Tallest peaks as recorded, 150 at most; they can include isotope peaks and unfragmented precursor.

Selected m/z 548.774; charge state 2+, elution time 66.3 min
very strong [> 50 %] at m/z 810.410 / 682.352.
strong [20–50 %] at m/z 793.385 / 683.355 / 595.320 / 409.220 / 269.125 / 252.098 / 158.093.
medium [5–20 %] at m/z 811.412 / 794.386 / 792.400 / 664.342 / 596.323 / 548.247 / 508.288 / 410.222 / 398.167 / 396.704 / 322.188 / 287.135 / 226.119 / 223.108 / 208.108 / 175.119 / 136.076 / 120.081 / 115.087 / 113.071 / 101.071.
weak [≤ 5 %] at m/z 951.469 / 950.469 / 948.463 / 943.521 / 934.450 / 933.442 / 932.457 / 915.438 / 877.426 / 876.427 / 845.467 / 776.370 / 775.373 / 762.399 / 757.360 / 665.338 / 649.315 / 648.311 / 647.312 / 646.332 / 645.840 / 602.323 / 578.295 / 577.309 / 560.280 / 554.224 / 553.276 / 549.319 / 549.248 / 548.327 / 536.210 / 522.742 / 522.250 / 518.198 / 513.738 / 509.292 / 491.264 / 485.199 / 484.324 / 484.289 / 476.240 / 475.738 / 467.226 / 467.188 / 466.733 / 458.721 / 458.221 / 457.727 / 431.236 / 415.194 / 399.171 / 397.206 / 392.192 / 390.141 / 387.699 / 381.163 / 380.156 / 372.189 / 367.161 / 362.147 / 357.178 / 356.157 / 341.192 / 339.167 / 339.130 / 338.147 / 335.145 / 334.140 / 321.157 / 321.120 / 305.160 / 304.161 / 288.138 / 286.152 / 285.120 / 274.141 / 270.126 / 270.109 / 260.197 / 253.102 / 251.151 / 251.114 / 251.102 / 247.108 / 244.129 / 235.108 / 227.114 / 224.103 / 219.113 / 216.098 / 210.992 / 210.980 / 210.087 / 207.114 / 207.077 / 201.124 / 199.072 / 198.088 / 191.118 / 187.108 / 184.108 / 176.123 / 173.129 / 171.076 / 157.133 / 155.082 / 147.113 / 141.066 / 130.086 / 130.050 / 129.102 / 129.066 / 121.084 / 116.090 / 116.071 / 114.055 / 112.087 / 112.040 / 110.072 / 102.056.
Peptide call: [+43.0058]-SRQSSVSFR
Probability correct: 90%
Modifications: carbamylation on the N-terminus; Calculated mass: 1095.5421 Da; Backbone bonds with an ion: 7 of 8; Organism: Homo sapiens; Order taken from the database: S1-R2
Annotated peaks: 175.119: y1; 322.188: y2; 409.220: y3; 508.288: y4; 595.320: y5; 682.352: y6; 810.410: y7; 775.373: b7; 158.093: y1-NH3; 305.160: y2-NH3; 392.192: y3-NH3; 491.264: y4-NH3; 577.309: y5-H2O; 578.295: y5-NH3; 664.342: y6-H2O; 792.400: y7-H2O; 793.385: y7-NH3; 396.704: y7-H2O(2+); 757.360: b7-H2O; 187.108: int(SV); 198.088: int(QS-H2O); 207.114: int(SF-CO); 216.098: int(QS); 235.108: int(SF); 274.141: int(SSV); 101.071: immonium Q; 112.087: immonium R-NH3; 120.081: immonium F; 121.084: immonium F 13C; 176.123: y1 13C; 397.206: y7-H2O(2+) 13C; 410.222: y3 13C; 509.292: y4 13C; 596.323: y5 13C; 683.355: y6 13C; 776.370: b7 13C; 794.386: y7-NH3 13C; 811.412: y7 13C

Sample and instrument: This sample is of Homo sapiens origin. Sample details: material: stimulated saliva; extract: LysC and trypsin digest; method: nano-LC C18 reversed phase, Q Exactive HF, top12 DDA HCD. Digestion: trypsin. Fragmentation = HCD.